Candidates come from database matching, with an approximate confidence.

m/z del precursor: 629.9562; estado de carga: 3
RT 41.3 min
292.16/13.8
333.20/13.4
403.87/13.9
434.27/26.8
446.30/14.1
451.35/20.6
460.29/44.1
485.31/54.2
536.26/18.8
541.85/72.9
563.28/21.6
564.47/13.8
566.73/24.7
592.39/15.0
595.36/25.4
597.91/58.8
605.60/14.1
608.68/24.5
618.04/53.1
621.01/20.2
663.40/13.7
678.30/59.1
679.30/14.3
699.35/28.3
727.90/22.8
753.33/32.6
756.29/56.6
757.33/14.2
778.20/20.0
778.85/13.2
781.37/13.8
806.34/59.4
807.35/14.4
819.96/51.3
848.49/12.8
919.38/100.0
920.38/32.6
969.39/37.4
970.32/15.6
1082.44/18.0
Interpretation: (tmtpro)-C(cam)AYGYYQDETTGR [very high, 99%]
Mods: a TMTpro tag on the N-terminus and carbamidomethylation on C1
Formula: C75[13C]7H119N19[15N]2O28S
Monoisotopic mass: 1886.8430 Da
Matched intensity: 71%
Cleavages seen: 9 of 12
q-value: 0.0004
Protein match: Tumor necrosis factor receptor superfamily member 16 (NGFR, P08138)
Species: Homo sapiens
Observed mass: 1886.847 Da
Residues whose order the peaks leave open: C1-A2, T11-R13
Labelled peaks: 333.20 y3; 403.87 y7(2+); 434.27 y4; 485.31 y8(2+); 536.26 b2; 541.85 b6(2+); 563.28 y5; 566.73 y9(2+); 595.36 y10(2+); 663.40 b8(2+); 678.30 y6; 679.30 y6 13C; 699.35 b3; 727.90 b9(2+); 756.29 b4; 757.33 b4 13C; 778.20 b10(2+); 806.34 y7; 807.35 y7 13C; 819.96 b11-18(2+); 848.49 b12-18(2+); 919.38 b5; 920.38 b5 13C; 969.39 y8; 970.32 y8 13C; 1082.44 b6

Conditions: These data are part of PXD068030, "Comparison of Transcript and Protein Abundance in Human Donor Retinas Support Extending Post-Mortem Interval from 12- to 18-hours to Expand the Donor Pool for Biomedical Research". Sampled organism(s): Homo sapiens. Recorded for this sample: material: retina (macular punch inferior to fovea); mixed in multiplex: post-mortem interval 12 h and 18 h, 7 donors; fraction: high pH fraction 20% acetonitrile. Proteins were subjected to digestion with trypsin. Instrument used: Orbitrap Eclipse. Fragmentation used: CID. Fragment m/z values are accurate only to about 0.5.